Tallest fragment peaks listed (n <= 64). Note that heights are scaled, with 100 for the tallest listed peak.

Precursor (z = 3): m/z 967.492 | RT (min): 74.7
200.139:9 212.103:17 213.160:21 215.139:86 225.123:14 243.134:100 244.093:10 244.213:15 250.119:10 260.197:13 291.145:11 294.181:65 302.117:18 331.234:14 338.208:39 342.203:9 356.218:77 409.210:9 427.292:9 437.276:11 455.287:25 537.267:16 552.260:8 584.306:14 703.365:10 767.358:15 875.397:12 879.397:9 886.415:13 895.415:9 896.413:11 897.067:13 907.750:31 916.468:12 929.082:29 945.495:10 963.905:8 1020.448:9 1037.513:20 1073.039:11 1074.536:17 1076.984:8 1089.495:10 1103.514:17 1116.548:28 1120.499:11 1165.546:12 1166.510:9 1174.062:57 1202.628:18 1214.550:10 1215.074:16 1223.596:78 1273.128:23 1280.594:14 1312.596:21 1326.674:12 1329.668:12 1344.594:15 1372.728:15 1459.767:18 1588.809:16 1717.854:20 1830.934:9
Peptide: EILVVDSANELEESGIKEELNEEALK (confident)
Modified residues: none | Chemical formula: C124H206N30O49 | Calculated mass: 2899.4550 Da | Intensity explained: 62% | Neutral mass: 2899.454 Da
Fragment ions: 213.160 (internal LV), 215.139 (a2), 225.123 (b2-H2O), 243.134 (b2), 244.093 (internal NE), 260.197 (y2), 331.234 (y3), 338.208 (b3-H2O), 356.218 (b3), 427.292 (a4), 437.276 (b4-H2O), 455.287 (b4), 703.365 (y6), 945.495 (y8), 1037.513 (y18++), 1073.039 (y19++), 1074.536 (y9), 1116.548 (y20++), 1165.546 (y21-NH3++), 1174.062 (y21++), 1202.628 (y10), 1215.074 (y22-NH3++), 1223.596 (y22++), 1273.128 (y23++), 1329.668 (y24++), 1372.728 (y12), 1459.767 (y13), 1588.809 (y14), 1717.854 (y15), 1830.934 (y16)
Likely co-fragmented peptide: NPPGM[+15.9949]FSLLDDIC[+57.0215]ATM[+15.9949]HAQTEGADFK (3+), giving 212.103 (b2), 294.181 (y2), 409.210 (y3), 537.267 (y5), 767.358 (y7), 895.415 (y8), 1103.514 (y10)

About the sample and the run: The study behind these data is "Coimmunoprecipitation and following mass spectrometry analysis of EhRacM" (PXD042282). Sample origin: Entamoeba histolytica HM-1:IMSS. Recorded for this sample: strain: HM-1:IMSS; material: trophozoites; genotype: HA-EhRacM overexpression; treatment: DSP crosslinking; medium: BIS medium; extract: anti-HA co-immunoprecipitation eluate. Protease used: trypsin. The mass spectrometer used for acquisition was Orbitrap Fusion Lumos.